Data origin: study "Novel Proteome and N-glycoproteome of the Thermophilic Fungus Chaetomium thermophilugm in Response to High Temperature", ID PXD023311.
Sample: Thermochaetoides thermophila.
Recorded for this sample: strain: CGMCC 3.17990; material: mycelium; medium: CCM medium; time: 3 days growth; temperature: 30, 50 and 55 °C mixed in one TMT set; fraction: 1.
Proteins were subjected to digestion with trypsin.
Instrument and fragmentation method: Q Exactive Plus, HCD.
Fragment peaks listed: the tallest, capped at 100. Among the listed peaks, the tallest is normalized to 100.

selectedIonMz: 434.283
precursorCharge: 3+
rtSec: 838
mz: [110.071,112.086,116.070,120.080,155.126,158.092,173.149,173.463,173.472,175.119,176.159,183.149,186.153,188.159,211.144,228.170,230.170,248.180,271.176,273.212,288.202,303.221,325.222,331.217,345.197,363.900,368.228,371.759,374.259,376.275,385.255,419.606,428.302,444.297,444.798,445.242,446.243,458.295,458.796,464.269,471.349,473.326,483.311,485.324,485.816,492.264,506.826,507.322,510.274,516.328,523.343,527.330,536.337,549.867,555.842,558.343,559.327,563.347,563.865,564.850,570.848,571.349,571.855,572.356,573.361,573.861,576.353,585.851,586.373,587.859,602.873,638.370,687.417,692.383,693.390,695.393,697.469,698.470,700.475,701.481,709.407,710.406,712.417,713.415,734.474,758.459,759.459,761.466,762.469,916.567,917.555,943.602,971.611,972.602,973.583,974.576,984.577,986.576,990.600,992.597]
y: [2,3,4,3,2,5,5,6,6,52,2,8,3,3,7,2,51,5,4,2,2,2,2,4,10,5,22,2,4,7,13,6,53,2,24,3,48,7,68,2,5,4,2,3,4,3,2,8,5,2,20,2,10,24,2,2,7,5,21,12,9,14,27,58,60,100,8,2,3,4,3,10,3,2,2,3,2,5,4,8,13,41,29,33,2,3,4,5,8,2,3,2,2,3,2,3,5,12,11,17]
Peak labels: b4++ = 458.796; y5++ = 428.302; y1 = 175.119; tag ion = 230.170; b2 = 446.243; y3-NH3 = 368.228; b6++ = 563.865; y3 = 385.255; b5++ = 507.322; b3 = 559.327; y1-NH3 = 158.092; b1 = 331.217; y2-NH3 = 271.176; y6++ = 485.816; Imm-R-NH3 = 112.086; int DLK[+229.1629] = 586.373; y4++ = 371.759; y2 = 288.202; a1 = 303.221
Leading candidate: [+229.1629]-TDLK[+229.1629]PLR - 99%
Matched intensity: 33% | Bond coverage: 6 of 6 | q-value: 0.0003 | Taxon: Chaetomium thermophilum | Neutral mass: 1299.827 Da